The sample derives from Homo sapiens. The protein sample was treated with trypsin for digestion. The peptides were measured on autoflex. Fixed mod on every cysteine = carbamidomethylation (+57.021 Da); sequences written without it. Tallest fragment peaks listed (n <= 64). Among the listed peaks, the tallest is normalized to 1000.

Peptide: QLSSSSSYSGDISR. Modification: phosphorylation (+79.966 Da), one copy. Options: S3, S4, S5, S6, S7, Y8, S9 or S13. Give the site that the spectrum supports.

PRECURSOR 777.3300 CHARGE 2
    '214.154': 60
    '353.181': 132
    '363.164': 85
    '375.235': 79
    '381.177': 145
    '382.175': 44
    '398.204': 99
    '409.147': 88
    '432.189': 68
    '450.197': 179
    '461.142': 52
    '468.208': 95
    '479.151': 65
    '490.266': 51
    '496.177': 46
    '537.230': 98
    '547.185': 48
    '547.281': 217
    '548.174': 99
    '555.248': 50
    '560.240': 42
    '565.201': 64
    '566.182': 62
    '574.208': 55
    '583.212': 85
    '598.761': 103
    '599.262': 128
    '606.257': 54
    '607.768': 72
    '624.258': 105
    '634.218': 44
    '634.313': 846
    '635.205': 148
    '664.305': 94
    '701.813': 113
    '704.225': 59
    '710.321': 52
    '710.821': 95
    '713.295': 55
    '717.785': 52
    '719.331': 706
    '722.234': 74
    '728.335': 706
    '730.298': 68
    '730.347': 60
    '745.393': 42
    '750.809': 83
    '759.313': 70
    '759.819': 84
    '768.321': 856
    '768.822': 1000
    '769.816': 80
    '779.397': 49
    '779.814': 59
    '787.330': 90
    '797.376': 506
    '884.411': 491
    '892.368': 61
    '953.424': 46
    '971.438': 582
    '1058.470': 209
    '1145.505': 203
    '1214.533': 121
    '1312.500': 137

Ion(s) b3 at 409.147 and y11 at 1145.505: match for S3, no match for S4. For b3 at 409.147, y10 at 1058.470 and y11 at 1145.505, S3 gives a match and placement on S5 gives none. Fits S3, not S6: y9 at 971.438, y10 at 1058.470 and y11 at 1145.505. S3 bears the modification, and the peptide is QLS(ph)SSSSYSGDISR.

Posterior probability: 0.99
Interpreted peaks:
| m/z | ion |
|---|---|
| 214.154 | a2 |
| 375.235 | y3 |
| 398.204 | b4-H3PO4 |
| 409.147 | b3 |
| 479.151 | b4-NH3 |
| 490.266 | y4 |
| 496.177 | b4 |
| 547.281 | y5 |
| 565.201 | b5-H2O |
| 566.182 | b5-NH3 |
| 583.212 | b5 |
| 607.768 | y12-H3PO4++ |
| 634.313 | y6 |
| 664.305 | y13-H3PO4++ |
| 713.295 | y13++ |
| 728.335 | prec-H3PO4++ |
| 768.321 | prec-H2O++ |
| 768.822 | prec-H2O++ isotope |
| 797.376 | y7 |
| 884.411 | y8 |
| 953.424 | y9-H2O |
| 971.438 | y9 |
| 1058.470 | y10 |
| 1145.505 | y11 |
| 1214.533 | y12-H3PO4 |
| 1312.500 | y12 |